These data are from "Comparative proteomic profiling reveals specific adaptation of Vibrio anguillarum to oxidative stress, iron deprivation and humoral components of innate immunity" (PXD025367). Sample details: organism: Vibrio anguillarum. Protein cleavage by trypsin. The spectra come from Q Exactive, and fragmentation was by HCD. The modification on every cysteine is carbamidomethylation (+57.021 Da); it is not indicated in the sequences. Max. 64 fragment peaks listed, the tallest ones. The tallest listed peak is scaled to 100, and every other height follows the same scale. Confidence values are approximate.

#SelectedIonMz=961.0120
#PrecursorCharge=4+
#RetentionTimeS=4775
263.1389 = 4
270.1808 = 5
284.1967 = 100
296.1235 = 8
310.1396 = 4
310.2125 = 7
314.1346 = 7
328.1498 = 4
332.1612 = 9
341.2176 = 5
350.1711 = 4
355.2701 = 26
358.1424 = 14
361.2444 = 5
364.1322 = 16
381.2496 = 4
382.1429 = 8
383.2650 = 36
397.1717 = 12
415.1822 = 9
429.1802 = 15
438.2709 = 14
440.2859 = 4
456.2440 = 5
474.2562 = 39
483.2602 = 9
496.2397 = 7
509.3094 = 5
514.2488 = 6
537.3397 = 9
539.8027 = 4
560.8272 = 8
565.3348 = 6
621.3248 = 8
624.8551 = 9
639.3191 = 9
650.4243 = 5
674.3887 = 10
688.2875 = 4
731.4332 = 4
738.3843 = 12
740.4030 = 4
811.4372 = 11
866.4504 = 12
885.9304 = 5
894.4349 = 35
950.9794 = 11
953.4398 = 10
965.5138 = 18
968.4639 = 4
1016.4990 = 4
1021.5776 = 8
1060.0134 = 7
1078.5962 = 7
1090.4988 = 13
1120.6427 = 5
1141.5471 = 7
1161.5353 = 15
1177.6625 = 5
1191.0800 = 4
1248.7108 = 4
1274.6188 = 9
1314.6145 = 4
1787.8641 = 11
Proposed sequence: LAVVPEMAPLVQVLVYSMLPSETVIAHSMNFPTEK
ID confidence: 0.99
Other contenders: none close
Mods: none; Calculated mass: 3839.9916 Da; Intensity explained: 79%; Neutral mass: 3840.019 Da; Residues whose order the peaks leave open: L1-V3, P5-M7, P9-L10, V13-L14, P20-V24, S28-N30, P32-K35
Fragment ions: 263.14 int(VY), 270.18 int(AVV), 284.20 b3, 296.12 int(PSE-18), 310.14 int(PTE-18), 310.21 int(PLV), 314.13 int(PSE), 328.15 int(PTE), 332.16 int(SML), 341.22 int(LVQ), 350.17 int(VYS), 355.27 a4, 358.14 int(PEM), 364.13 int(YSM-18), 381.25 int(APLV), 382.14 int(YSM), 383.27 b4, 415.18 int(PSET), 429.18 int(PEMA), 438.27 int(PLVQ), 440.29 int(LVQV), 456.24 y4-18, 474.26 y4, 514.25 int(PSETV), 537.34 int(PLVQV), 621.32 y5, 639.32 int(PEMAPL), 650.42 int(PLVQVL), 740.40 b7, 811.44 b8, 885.93 y16-17^2, 894.43 y16^2, 950.98 y17^2, 953.44 y8, 1016.50 y18^2, 1021.58 b10, 1060.01 y19^2, 1090.50 y9, 1120.64 b11, 1141.55 y20^2, 1161.54 y10, 1191.08 y21^2, 1248.71 b12, 1274.62 y11, 1787.86 y16